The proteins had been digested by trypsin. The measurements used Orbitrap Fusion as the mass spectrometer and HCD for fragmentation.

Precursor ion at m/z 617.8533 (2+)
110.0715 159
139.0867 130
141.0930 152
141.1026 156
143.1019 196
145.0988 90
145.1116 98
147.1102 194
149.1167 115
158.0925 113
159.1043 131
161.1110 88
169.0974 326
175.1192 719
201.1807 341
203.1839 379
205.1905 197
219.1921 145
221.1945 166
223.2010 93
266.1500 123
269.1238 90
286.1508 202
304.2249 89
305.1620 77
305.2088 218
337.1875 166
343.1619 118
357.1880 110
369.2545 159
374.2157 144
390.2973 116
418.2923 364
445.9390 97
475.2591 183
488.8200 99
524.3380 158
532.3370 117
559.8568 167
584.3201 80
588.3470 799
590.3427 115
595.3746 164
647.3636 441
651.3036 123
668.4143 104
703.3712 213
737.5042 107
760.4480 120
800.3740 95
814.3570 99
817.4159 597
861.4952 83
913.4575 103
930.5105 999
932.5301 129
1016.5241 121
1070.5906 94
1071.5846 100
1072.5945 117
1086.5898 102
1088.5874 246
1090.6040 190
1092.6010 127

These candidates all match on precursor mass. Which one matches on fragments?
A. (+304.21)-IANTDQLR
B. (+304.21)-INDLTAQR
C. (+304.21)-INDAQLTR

(B)
Matches (b and y ions) = 4 for A, 12 for B and 7 for C.

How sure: 99%
Peak labels:
y1-NH3+ 158.0925
y1+ 175.1192
y2-NH3+ 286.1508
cleaved tag 305.2088
NDL internal 343.1619
y3-NH3+ 357.1880
y3+ 374.2157
a1+ 390.2973
b1+ 418.2923
y4+ 475.2591
b2+ 532.3370
y5+ 588.3470
b3+ 647.3636
y6+ 703.3712
b4+ 760.4480
y7-NH3+ 800.3740
y7+ 817.4159
b5+ 861.4952
b6+ 932.5301